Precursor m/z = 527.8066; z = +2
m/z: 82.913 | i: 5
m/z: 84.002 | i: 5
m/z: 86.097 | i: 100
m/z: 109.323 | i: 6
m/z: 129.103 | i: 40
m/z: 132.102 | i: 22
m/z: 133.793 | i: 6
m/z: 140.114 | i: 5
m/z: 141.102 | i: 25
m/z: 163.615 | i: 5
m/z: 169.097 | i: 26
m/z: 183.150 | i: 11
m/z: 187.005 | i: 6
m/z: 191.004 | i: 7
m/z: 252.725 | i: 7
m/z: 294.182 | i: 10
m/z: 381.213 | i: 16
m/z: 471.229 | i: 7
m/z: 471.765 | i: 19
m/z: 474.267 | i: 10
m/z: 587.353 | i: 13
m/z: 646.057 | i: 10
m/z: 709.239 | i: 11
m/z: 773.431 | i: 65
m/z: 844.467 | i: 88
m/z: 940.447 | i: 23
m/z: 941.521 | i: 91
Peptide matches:
  LPAWIREGL [99%]
Formula: C50H79N13O12
Precursor mass error: +1.5 ppm
Explained intensity: 72%
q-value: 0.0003
Source protein: Arginine/serine-rich protein PNISR (PNISR, Q8TF01)
Organism: Homo sapiens
Neutral mass: 1053.599 Da
What each peak is: 86.097 -> immonium L/I, 132.102 -> y_1, 141.102 -> internal PA-CO, 169.097 -> internal PA, 183.150 -> a_2, 294.182 -> y_5 2+, 474.267 -> y_4, 587.353 -> y_5, 773.431 -> y_6, 844.467 -> y_7, 941.521 -> y_8

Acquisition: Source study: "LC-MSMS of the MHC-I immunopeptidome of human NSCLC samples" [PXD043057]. The analysed material came from Homo sapiens. Sample details: material: lung tumor tissue; clinical group: non-small cell lung carcinoma; extract: MHC class I immunoprecipitation (W6/32), eluted peptides. The spectra come from peptides that were not subjected to protease digestion. What were the spectra measured on? orbitrap.